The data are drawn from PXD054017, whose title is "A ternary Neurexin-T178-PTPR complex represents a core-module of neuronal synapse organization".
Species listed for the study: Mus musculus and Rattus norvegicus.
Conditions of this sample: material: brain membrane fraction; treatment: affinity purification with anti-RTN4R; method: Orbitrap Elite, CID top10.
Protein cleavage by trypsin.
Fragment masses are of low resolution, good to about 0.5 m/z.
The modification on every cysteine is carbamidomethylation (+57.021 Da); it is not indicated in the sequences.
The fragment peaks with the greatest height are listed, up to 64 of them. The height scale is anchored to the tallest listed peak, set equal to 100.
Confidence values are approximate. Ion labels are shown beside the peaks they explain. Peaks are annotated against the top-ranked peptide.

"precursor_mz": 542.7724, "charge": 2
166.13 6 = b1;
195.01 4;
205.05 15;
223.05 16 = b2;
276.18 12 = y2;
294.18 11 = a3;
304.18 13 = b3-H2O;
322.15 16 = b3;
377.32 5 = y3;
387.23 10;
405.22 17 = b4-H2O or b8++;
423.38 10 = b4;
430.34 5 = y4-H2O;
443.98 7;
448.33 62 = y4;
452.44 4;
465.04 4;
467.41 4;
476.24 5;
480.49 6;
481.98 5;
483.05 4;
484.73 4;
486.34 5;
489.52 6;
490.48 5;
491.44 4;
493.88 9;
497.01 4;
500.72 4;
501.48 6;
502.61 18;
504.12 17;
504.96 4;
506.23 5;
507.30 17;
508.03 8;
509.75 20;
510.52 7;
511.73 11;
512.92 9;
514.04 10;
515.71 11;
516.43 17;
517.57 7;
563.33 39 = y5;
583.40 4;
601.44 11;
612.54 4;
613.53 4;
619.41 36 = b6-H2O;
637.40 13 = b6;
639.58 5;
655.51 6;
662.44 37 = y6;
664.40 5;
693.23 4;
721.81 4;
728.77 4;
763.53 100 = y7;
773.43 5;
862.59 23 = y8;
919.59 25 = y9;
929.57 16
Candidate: [Formyl]-HGVTVDATTR (90%)
Chemical formula: C44H73N15O17
Mass error: -0.6 ppm
Intensity explained: 57%